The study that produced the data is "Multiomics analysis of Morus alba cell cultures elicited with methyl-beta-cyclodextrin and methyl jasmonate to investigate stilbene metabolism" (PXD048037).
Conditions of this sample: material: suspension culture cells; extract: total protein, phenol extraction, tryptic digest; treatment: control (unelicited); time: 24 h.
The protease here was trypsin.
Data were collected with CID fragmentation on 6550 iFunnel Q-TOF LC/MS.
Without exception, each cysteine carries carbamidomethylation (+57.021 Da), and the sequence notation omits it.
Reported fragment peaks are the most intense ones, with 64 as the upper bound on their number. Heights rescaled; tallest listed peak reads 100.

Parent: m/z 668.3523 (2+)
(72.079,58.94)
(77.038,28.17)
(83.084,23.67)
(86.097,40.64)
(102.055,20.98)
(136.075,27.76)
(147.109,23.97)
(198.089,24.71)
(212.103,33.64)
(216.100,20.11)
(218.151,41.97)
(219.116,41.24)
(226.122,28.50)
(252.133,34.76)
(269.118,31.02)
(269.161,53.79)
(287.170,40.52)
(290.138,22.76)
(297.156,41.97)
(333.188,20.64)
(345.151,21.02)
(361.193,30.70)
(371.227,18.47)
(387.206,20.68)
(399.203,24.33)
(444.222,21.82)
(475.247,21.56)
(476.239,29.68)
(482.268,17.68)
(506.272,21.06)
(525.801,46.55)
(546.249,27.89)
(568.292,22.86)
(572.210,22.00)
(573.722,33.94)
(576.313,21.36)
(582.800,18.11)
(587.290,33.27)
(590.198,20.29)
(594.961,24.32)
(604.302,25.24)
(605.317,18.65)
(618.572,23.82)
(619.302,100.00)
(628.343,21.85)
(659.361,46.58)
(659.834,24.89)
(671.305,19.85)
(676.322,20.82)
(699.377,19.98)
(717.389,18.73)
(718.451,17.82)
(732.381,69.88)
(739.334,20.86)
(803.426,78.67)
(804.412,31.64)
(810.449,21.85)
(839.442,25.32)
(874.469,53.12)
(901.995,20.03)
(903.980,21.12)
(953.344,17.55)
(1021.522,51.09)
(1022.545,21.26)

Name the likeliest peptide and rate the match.
* AGSVFAALGSDGGVK (99%)

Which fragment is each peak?
immonium V	72.079
immonium L/I	86.097
y1	147.109
b3-H2O	198.089
b3	216.100
b4-H2O	297.156
b5-H2O	444.222
y5	475.247
a7	576.313
b7	604.302
y7	619.302
parent-NH3++	659.834
b8-H2O	699.377
b8	717.389
y8	732.381
y9	803.426
y10	874.469
y11	1021.522

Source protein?
DUF3700 domain-containing protein (L484_025667, W9RJH0, Morus notabilis), residues 144 to 158.

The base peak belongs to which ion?
Ion: y7. m/z: 619.302. Corresponds to the last 7 residues (GSDGGVK), charge 1+.

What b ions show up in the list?
b3, b7 and b8.